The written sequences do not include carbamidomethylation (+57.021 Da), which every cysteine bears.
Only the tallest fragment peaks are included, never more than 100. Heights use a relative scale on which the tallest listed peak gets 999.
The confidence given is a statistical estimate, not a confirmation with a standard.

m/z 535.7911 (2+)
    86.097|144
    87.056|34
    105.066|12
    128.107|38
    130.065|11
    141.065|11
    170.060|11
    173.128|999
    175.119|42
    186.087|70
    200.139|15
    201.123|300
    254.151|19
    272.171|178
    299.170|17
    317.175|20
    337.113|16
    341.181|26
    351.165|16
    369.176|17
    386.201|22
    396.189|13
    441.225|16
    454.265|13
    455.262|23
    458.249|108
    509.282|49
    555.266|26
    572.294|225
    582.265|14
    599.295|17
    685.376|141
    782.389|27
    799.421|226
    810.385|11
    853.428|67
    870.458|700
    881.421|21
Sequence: SIANLNWPR
ID confidence: 0.99
Competing matches: none in contention
Molecular formula: C48H75N15O13; Calculated mass: 1069.5669 Da; Matched intensity: 85%; Bond coverage: 6 of 8; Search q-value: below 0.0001; Source protein: methylcrotonoyl-CoA carboxylase (SMACR_05026, A0A8S9A7U3); Residues: 345-353; Organism: Sordaria macrospora
Interpreted peaks: y1 +R at 175.12; y2 +P at 272.17; y3 +W at 458.25; y4 +N at 572.29; y5 +L at 685.38; y7 +AN at 870.46; b2 +SI at 201.12; b4 +AN at 386.20; y3-NH3 at 441.23; y4-NH3 at 555.27; y7-NH3 at 853.43; b3-H2O at 254.15; b4-NH3 at 369.18; b7-NH3 at 782.39; a2 at 173.13; int(AN) at 186.09; int(IAN) at 299.17; immonium L/I at 86.10; immonium N at 87.06

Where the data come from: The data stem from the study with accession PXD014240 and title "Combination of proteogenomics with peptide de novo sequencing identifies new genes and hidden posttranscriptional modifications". Source species: Sordaria macrospora. Sample conditions: strain: R19027 (wild type); genotype: wild type; genome: PRJNA391581; material: mycelium; time: 7 days; medium: BMM liquid medium; method: trypsin digestion, pH 8. Cleavage enzyme: trypsin.